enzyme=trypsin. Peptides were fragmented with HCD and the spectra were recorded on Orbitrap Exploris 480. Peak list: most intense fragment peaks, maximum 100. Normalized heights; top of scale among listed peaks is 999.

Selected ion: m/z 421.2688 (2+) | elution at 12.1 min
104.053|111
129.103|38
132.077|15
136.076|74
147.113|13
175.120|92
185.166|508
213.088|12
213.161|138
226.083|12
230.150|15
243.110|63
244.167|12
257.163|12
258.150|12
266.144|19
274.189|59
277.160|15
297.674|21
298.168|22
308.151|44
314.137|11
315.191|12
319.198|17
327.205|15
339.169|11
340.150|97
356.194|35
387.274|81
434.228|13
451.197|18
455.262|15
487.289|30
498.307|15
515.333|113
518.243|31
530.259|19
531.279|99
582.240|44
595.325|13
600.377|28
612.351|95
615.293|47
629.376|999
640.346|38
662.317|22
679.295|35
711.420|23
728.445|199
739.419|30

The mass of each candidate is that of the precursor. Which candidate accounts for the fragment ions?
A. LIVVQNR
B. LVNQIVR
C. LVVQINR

Option: B; peptide: LVNQIVR. Matched b and y ions by option: 2 for A, 10 for B and 5 for C.

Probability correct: 99%
Marked peaks: 175.120: y(1), 185.166: a(2), 213.161: b(2), 243.110: int. NQ, 257.163: y(2)-NH3, 274.189: y(2), 315.191: y(5)++, 327.205: b(3), 356.194: int. NQI, 387.274: y(3), 455.262: b(4), 498.307: y(4)-NH3, 515.333: y(4), 612.351: y(5)-NH3, 629.376: y(5), 711.420: y(6)-NH3, 728.445: y(6)
Apparently also in the isolation window: TKSGIIMPDTAK/3 at m/z 421.23, with 147.113: y(1), 230.150: b(2), 319.198: y(3), 434.228: y(4), 487.289: b(5), 531.279: y(5), 600.377: b(6), 662.317: y(6)